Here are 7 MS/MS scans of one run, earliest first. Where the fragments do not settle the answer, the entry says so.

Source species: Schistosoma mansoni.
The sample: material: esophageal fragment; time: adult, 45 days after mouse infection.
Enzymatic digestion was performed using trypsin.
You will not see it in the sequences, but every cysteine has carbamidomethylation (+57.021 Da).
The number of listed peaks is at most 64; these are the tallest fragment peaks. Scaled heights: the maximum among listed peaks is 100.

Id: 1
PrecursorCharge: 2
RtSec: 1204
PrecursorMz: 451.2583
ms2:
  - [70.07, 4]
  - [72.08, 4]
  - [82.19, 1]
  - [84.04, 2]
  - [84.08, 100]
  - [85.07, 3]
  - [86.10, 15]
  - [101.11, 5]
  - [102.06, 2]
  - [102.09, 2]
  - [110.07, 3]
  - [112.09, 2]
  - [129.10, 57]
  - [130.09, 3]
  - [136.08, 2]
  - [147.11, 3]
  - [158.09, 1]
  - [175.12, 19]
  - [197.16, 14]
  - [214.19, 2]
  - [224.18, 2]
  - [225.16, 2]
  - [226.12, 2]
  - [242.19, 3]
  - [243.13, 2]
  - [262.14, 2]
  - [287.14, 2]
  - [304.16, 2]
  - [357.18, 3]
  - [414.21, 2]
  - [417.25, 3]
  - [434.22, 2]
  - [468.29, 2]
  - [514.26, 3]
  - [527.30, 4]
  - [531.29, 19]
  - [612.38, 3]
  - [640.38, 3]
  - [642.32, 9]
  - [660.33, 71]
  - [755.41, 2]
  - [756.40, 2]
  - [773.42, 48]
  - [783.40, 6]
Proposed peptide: KIENLER (0.98)
Calculated mass: 900.5029 Da
Precursor error: -0.9 ppm
Share of listed intensity explained: 72%
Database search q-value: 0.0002
Observed mass: 900.502 Da
Fragment ions: 175.12 is y1 +R | 304.16 is y2 +E | 417.25 is y3 +L | 531.29 is y4 +N | 660.33 is y5 +E | 773.42 is y6 +I | 242.19 is b2 +KI | 158.09 is y1-NH3 | 287.14 is y2-NH3 | 514.26 is y4-NH3 | 642.32 is y5-H2O | 755.41 is y6-H2O | 224.18 is b2-H2O | 225.16 is b2-NH3 | 101.11 is a1 | 214.19 is a2 | 243.13 is internal IE | 357.18 is internal IEN | 84.04 is imm(E-H2O) | 84.08 is imm(K-NH3) | 86.10 is imm(L/I) | 102.06 is imm(E) | 112.09 is imm(R-NH3)

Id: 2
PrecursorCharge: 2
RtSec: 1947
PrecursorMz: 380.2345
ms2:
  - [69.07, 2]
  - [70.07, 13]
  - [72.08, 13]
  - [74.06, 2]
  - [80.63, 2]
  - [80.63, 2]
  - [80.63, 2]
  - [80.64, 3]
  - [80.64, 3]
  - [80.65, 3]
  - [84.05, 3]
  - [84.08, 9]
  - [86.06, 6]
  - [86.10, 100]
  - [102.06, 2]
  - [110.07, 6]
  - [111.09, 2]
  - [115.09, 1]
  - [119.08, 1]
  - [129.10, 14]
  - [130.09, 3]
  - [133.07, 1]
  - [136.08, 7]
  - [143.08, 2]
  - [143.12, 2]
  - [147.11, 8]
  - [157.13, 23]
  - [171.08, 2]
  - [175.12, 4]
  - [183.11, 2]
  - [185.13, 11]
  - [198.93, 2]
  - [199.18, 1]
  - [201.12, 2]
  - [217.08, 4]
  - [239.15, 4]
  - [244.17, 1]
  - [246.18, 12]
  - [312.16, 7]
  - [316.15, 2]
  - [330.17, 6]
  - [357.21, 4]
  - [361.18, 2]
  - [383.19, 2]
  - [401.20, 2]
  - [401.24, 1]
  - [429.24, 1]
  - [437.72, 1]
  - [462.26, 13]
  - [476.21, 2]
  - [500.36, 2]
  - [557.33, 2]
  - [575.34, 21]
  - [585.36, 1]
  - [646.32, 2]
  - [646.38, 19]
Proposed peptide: LALSEVK (0.98)
Calculated mass: 758.4538 Da
Precursor error: +0.8 ppm
Share of listed intensity explained: 77%
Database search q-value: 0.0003
Taxon: Schistosoma mansoni
Observed mass: 758.454 Da
Fragment ions: 147.11 is y1 +K | 246.18 is y2 +V | 462.26 is y4 +SE | 575.34 is y5 +L | 646.38 is y6 +A | 185.13 is b2 +LA | 129.10 is y1-H2O | 130.09 is y1-NH3 | 357.21 is y3-H2O | 557.33 is y5-H2O | 157.13 is a2 | 183.11 is internal LS-H2O | 201.12 is internal LS | 217.08 is internal SE | 312.16 is internal LSE-H2O | 316.15 is internal SEV | 330.17 is internal LSE | 401.20 is internal ALSE | 429.24 is internal LSEV | 72.08 is imm(V) | 84.05 is imm(E-H2O) | 84.08 is imm(K-NH3) | 86.10 is imm(L/I) | 102.06 is imm(E)

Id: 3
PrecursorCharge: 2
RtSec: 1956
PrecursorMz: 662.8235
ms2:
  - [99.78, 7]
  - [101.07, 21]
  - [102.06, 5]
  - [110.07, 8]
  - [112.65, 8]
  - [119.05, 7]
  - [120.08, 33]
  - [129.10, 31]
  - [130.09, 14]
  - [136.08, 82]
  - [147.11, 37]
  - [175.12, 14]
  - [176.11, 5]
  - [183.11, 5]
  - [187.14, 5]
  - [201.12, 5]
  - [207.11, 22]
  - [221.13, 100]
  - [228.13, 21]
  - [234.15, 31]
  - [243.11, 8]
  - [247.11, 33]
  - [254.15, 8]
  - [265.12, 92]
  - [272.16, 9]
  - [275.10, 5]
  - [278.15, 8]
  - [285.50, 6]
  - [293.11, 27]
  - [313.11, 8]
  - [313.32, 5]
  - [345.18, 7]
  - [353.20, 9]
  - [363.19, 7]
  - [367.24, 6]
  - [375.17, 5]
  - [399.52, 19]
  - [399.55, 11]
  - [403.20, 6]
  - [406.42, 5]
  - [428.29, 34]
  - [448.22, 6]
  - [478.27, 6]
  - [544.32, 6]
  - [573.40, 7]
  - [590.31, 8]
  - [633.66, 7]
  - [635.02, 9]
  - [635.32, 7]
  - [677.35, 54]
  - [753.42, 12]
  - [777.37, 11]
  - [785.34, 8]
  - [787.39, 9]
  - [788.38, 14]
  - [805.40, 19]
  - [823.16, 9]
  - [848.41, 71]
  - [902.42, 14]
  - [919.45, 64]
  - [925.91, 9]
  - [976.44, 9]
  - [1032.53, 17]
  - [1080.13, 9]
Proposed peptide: EYLNQSNLESK (0.99)
Calculated mass: 1323.6307 Da
Precursor error: +1.3 ppm
Share of listed intensity explained: 51%
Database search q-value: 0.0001
Taxon: Schistosoma mansoni
Observed mass: 1323.632 Da
Fragment ions: 147.11 is y1 +K | 234.15 is y2 +S | 363.19 is y3 +E | 590.31 is y5 +NL | 677.35 is y6 +S | 805.40 is y7 +Q | 403.20 is y7++ | 919.45 is y8 +N | 1032.53 is y9 +L | 293.11 is b2 +EY | 129.10 is y1-H2O | 130.09 is y1-NH3 | 345.18 is y3-H2O | 787.39 is y7-H2O | 788.38 is y7-NH3 | 902.42 is y8-NH3 | 275.10 is b2-H2O | 102.06 is a1 | 265.12 is a2 | 228.13 is internal LN | 243.11 is internal NQ | 101.07 is imm(Q) | 136.08 is imm(Y)

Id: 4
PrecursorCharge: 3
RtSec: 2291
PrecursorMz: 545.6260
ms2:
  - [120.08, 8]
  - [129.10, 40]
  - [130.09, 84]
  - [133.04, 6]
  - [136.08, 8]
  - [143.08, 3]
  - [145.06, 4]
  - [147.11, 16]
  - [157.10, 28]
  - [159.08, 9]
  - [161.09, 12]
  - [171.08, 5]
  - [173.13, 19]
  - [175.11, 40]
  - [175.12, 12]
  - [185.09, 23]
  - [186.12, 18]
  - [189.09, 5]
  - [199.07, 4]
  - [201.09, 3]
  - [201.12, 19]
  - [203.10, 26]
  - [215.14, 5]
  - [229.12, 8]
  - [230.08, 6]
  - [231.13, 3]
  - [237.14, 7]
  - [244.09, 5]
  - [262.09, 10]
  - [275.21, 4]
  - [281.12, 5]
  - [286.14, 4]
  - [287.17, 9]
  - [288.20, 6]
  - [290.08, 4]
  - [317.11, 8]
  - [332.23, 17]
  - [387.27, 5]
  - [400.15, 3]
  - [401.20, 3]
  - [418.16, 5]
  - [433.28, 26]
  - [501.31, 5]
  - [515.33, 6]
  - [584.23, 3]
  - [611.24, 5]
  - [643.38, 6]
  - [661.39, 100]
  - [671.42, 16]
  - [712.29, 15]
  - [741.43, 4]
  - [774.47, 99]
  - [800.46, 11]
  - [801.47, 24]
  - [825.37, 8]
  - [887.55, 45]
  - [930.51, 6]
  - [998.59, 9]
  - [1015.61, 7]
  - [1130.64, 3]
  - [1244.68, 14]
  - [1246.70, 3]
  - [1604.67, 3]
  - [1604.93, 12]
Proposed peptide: TTTSGGDQLIDLTGKK (0.99)
Calculated mass: 1633.8523 Da
Precursor error: +2.4 ppm
Share of listed intensity explained: 72%
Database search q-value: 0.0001
Taxon: Schistosoma mansoni
Observed mass: 1633.856 Da
Fragment ions: 147.11 is y1 +K | 275.21 is y2 +K | 332.23 is y3 +G | 433.28 is y4 +T | 661.39 is y6 +DL | 774.47 is y7 +I | 887.55 is y8 +L | 1015.61 is y9 +Q | 1130.64 is y10 +D | 1244.68 is y12 +GG | 203.10 is b2 +TT | 129.10 is y1-H2O | 130.09 is y1-NH3 | 643.38 is y6-H2O | 998.59 is y9-NH3 | 185.09 is b2-H2O | 286.14 is b3-H2O | 175.11 is a2 | 145.06 is internal SG | 159.08 is internal TG | 161.09 is internal TS-CO | 171.08 is internal TS-H2O | 186.12 is internal GK | 189.09 is internal TS | 201.12 is internal ID-CO | 215.14 is internal LT | 229.12 is internal ID | 230.08 is internal GGD | 244.09 is internal DQ | 287.17 is internal TGK | 317.11 is internal SGGD
Likely also present: CEEGINVLR, 2+, precursor 545.27. Ions: 175.12 is y1 | 288.20 is y2 | 290.08 is b2 | 387.27 is y3 | 501.31 is y4 | 671.42 is y6 | 800.46 is y7

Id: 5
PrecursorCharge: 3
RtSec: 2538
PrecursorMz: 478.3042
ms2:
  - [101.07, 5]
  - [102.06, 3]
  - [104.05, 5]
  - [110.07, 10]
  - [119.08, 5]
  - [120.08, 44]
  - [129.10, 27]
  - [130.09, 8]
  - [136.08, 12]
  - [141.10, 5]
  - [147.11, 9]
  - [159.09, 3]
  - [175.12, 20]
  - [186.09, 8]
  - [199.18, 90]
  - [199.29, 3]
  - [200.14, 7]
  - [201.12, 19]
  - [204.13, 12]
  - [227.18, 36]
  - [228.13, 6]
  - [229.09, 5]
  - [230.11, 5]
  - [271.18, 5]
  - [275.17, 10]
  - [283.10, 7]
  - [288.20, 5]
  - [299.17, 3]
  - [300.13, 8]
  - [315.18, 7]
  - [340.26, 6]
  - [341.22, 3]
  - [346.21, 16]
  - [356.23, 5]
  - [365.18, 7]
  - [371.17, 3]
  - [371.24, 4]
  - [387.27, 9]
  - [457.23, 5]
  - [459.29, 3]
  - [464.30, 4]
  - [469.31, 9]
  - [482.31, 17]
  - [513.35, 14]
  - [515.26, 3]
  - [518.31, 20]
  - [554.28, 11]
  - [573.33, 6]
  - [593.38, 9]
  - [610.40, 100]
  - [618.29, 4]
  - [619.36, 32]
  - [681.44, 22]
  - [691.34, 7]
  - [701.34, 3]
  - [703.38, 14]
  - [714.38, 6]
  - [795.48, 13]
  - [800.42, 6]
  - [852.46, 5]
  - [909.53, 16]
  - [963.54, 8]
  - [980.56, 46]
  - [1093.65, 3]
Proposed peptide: LIIIANNAPPLRK (0.99)
Calculated mass: 1431.8926 Da
Precursor error: -1.3 ppm
Share of listed intensity explained: 54%
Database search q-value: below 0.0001
Taxon: Schistosoma mansoni
Observed mass: 1431.891 Da
Fragment ions: 147.11 is y1 +K | 513.35 is y4 +PLR | 610.40 is y5 +P | 681.44 is y6 +A | 795.48 is y7 +N | 909.53 is y8 +N | 980.56 is y9 +A | 1093.65 is y10 +I | 227.18 is b2 +LI | 340.26 is b3 +I | 129.10 is y1-H2O | 130.09 is y1-NH3 | 200.14 is y3-NH3++ | 593.38 is y5-NH3 | 963.54 is y9-NH3 | 199.18 is a2 | 186.09 is internal AN | 229.09 is internal NN | 299.17 is internal IAN | 300.13 is internal ANN | 371.17 is internal ANNA | 464.30 is internal PPLR

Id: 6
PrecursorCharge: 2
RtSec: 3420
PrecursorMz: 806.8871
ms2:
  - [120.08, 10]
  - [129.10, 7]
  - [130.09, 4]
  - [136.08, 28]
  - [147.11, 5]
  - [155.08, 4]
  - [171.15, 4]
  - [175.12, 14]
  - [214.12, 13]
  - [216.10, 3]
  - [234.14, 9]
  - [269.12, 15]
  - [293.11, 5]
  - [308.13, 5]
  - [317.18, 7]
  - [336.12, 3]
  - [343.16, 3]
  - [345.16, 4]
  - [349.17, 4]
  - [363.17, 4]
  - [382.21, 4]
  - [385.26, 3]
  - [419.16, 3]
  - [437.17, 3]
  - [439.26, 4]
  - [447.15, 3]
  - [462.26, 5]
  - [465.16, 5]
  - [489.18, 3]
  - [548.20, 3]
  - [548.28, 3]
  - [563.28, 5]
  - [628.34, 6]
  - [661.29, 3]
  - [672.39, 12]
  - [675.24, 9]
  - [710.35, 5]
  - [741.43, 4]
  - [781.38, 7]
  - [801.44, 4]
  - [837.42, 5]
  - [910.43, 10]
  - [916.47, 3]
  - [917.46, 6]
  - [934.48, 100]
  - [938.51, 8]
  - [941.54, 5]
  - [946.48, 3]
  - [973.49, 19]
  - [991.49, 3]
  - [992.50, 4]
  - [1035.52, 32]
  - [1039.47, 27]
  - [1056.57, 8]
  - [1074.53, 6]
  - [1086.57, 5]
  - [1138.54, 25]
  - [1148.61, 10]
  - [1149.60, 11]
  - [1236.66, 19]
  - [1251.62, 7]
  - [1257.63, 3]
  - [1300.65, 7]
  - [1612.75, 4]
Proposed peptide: (+42.01)-SEPGNLGDEPILDSK (0.90)
Calculated mass: 1611.7628 Da
Precursor error: -2.0 ppm
Share of listed intensity explained: 14%
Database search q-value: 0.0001
Taxon: Schistosoma mansoni
Observed mass: 1611.760 Da
Fragment ions: 147.11 is y1 +K | 234.14 is y2 +S | 349.17 is y3 +D | 462.26 is y4 +L | 672.39 is y6 +PI | 801.44 is y7 +E | 916.47 is y8 +D | 973.49 is y9 +G | 1086.57 is y10 +L | 1257.63 is y12 +GN | 129.10 is y1-H2O | 130.09 is y1-NH3
Likely also present: FSQIVEEAFGTTER, 2+, precursor 807.39. Ions: 175.12 is y1 | 363.17 is b3 | 563.28 is y5 | 710.35 is y6 | 781.38 is y7 | 910.43 is y8 | 1039.47 is y9 | 1138.54 is y10 | 1251.62 is y11

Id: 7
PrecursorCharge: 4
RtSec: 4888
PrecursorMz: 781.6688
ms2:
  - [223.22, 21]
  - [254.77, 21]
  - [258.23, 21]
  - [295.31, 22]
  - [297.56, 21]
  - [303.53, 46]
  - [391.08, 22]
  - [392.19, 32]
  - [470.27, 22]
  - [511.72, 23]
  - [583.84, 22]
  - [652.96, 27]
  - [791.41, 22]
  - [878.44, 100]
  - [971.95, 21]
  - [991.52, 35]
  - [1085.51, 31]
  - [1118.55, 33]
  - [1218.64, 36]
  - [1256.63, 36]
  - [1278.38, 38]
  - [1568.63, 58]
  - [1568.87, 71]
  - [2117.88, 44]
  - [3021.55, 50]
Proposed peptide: EEARPVSTNTYFLGIVKQVLSGDTIMVR (0.60)
Observed mass: 3122.646 Da
Fragment ions: 791.41 is y7 | 878.44 is y8 +S | 991.52 is y9 +L | 1218.64 is y11 +QV | 1085.51 is b10